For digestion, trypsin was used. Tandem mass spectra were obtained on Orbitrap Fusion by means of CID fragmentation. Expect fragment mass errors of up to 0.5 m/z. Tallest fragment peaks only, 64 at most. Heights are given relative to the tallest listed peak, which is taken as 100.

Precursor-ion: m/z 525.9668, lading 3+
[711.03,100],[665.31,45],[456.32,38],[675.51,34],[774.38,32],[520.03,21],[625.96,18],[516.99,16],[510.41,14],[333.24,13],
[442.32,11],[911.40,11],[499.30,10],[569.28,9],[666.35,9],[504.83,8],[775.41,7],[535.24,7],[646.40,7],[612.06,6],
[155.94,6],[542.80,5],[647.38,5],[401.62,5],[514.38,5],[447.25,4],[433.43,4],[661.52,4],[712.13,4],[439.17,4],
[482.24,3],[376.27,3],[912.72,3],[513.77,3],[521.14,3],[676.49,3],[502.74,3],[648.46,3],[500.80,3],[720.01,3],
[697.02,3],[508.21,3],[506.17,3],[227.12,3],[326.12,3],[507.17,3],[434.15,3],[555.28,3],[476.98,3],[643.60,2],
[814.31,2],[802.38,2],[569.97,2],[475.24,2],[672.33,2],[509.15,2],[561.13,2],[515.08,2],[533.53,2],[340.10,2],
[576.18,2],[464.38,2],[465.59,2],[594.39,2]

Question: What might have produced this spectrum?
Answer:
#1 (+229.16)-GIVFQHPEIVAH: very high

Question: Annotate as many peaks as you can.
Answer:
ion	m/z
y1	155.94
y2	227.12
y3	326.12
y6 2+	333.24
y7 2+	401.62
y4	439.17
b6 2+	456.32
b3	499.30
b7 2+	504.83
p-H2O 3+	520.03
b8 2+	569.28
b9 2+	625.96
b4	646.40
y6	665.31
y6 isotope	666.35
b10 2+	675.51
b11 2+	711.03
b5	774.38
b5 isotope	775.41
y7	802.38
b6	911.40

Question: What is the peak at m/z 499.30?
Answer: The ion at m/z 499.30 is b3, corresponding to the first 3 residues (GIV), charge 1+.